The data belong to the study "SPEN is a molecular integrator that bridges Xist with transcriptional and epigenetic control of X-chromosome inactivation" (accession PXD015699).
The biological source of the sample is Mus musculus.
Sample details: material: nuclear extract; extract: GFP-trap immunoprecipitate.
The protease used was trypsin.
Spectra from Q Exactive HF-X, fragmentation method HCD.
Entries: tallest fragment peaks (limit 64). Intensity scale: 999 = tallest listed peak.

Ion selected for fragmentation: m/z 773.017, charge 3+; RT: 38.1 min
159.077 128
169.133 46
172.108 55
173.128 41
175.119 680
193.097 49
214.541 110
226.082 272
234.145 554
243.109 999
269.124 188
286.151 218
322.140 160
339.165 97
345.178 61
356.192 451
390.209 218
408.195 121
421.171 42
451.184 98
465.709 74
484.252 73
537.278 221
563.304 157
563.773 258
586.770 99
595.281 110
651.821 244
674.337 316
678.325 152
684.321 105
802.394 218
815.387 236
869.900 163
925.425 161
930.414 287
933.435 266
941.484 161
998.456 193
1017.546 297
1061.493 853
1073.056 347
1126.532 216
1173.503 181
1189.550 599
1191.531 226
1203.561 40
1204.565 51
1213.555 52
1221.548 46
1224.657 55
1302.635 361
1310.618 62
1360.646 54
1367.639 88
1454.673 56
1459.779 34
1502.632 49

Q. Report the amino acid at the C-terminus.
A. Lysine, i.e. K.

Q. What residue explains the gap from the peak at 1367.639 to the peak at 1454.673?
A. Between the peaks lies a gap of 87.034, matching serine (S), for which the residue mass is 87.032.

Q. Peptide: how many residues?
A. Number of residues: 21.

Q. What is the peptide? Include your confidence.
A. TGYEQFHSGPSPVDHDSLESK
Confidence in the match: confident
Alternative assignments: nothing close

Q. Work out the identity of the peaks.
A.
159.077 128 b2
169.133 46 unassigned
172.108 55 unassigned
173.128 41 unassigned
175.119 680 unassigned
193.097 49 unassigned
214.541 110 unassigned
226.082 272 unassigned
234.145 554 y2
243.109 999 unassigned
269.124 188 unassigned
286.151 218 unassigned
322.140 160 b3
339.165 97 int. GPSP
345.178 61 y3-H2O
356.192 451 unassigned
390.209 218 unassigned
408.195 121 y7++
421.171 42 int. YEQ
451.184 98 b4
465.709 74 y8++
484.252 73 unassigned
537.278 221 unassigned
563.304 157 y5
563.773 258 y10++
586.770 99 unassigned
595.281 110 unassigned
651.821 244 unassigned
674.337 316 unassigned
678.325 152 y6
684.321 105 y13++
802.394 218 unassigned
815.387 236 y7
869.900 163 y16++
925.425 161 y17-NH3++
930.414 287 y8
933.435 266 unassigned
941.484 161 unassigned
998.456 193 y18++
1017.546 297 unassigned
1061.493 853 unassigned
1073.056 347 unassigned
1126.532 216 y10
1173.503 181 b11-H2O
1189.550 599 unassigned
1191.531 226 unassigned
1203.561 40 unassigned
1204.565 51 unassigned
1213.555 52 y11
1221.548 46 unassigned
1224.657 55 unassigned
1302.635 361 unassigned
1310.618 62 y12
1360.646 54 unassigned
1367.639 88 y13
1454.673 56 y14
1459.779 34 unassigned
1502.632 49 b14
Likely also present: NQLQGAMQHFSQR (2+), giving y1 (175.12); b2 (243.11); b3 (356.19); y3 (390.21); b4 (484.25); y4 (537.28); y5 (674.34); y6 (802.39); y7 (933.44); y9 (1061.49); y10 (1189.55); y11 (1302.64)